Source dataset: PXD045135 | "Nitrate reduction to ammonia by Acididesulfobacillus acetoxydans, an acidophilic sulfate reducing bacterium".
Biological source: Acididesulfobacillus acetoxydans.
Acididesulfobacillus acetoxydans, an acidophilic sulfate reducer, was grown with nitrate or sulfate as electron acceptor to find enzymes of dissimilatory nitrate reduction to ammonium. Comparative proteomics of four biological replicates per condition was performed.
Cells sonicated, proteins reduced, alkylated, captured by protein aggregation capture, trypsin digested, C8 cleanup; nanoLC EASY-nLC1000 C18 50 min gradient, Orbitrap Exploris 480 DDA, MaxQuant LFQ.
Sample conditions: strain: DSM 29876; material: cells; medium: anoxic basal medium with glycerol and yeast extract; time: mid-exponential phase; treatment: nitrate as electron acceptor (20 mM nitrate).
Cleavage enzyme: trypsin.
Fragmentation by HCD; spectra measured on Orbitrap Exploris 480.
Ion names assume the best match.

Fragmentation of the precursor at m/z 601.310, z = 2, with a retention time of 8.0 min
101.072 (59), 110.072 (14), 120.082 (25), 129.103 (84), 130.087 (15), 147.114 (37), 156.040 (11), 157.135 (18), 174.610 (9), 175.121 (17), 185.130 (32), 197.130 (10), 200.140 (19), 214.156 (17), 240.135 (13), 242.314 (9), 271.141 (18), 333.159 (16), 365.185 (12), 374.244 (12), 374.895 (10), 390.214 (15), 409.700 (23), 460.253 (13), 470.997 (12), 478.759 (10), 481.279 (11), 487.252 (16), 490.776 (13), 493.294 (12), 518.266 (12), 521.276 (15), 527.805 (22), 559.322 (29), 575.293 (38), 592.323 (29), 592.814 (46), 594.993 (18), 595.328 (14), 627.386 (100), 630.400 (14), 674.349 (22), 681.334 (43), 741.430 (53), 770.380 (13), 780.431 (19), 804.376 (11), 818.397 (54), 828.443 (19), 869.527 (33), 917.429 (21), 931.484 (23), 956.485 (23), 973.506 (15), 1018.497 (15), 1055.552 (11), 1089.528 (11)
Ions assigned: Imm-Q 101.072; Imm-H 110.072; y1 175.121; b3 271.141; y4 390.214; y7^2 409.700; a5 493.294; y5 518.266; b5 521.276; y6 681.334; y7 818.397; y8 931.484
Possible peptides:
  AAQLHYQGTGR (99%)
Modifications: none
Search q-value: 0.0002
Source protein: Small ribosomal subunit protein uS9 (rpsI, A0A8S0W201)
Protein's organism: Acididesulfobacillus acetoxydans
Probable co-eluting peptide: FGQKNPGVQVK (2+), giving y1 147.114; b3 333.159; y3 374.244; b5 575.293; y6 627.386; y7 741.430; b8 828.443; y8 869.527